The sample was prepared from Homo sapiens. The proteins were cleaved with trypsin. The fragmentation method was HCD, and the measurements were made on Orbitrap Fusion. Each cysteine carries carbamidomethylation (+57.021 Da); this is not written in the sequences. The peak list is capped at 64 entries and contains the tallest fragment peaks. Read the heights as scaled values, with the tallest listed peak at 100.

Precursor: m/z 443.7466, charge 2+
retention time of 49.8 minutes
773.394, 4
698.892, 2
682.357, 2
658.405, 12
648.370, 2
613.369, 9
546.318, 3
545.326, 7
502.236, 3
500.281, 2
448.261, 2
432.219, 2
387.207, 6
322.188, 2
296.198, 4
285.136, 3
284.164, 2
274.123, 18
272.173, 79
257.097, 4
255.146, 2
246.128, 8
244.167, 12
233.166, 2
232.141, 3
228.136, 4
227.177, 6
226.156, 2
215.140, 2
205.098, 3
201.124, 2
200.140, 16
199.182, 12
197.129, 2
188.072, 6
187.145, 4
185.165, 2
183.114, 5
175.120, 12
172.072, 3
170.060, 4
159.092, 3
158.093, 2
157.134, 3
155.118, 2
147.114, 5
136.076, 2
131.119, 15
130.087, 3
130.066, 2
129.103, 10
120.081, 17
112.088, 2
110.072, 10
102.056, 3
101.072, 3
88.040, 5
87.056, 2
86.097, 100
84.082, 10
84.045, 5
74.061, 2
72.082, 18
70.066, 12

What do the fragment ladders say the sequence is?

The precursor sits at m/z 443.7466 with charge 2+, so the neutral mass is 885.479 Da.

y-ion series, C-terminus onward, starting at 19.018 (water plus a proton):
y1 175.120: +156.102 = R
y2 272.173: +97.053 = P
y 613.369: +341.196 = a stretch that the mass alone does not identify
y 773.394: +160.025 = C(+57.02)
Beyond the last y ion, up to the whole peptide (MH+): 113.09 = L/I

b series, reading in from the N-terminus, initial value a proton (1.007):
b2 274.123: +273.116 = perhaps C(+57.02) + L/I, or S + W (order unknown)
b3 387.207: +113.084 = L/I

Between the cleavages of b 387.207 and y 272.173, by the precursor mass: 228.11 = perhaps D + L/I, or E + V, or M + P (order unknown)

Putting the steps together: LCL[gap 228.11]PR. This is not a full sequence. Read L as L or I.

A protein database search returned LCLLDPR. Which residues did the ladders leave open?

228.11 = LD (calculated 228.111)
Peptide mass: 885.474 Da (calculated).

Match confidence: 0.99
Ion assignments: 175.120 [y1], 272.173 [y2], 613.369 [y5], 773.394 [y6], 274.123 [b2], 387.207 [b3], 158.093 [y1-NH3], 255.146 [y2-NH3], 246.128 [a2], 199.182 [internal LL-CO], 227.177 [internal LL], 502.236 [internal CLLD], 70.066 [imm P], 86.097 [imm L/I], 88.040 [imm D], 112.088 [imm R-NH3]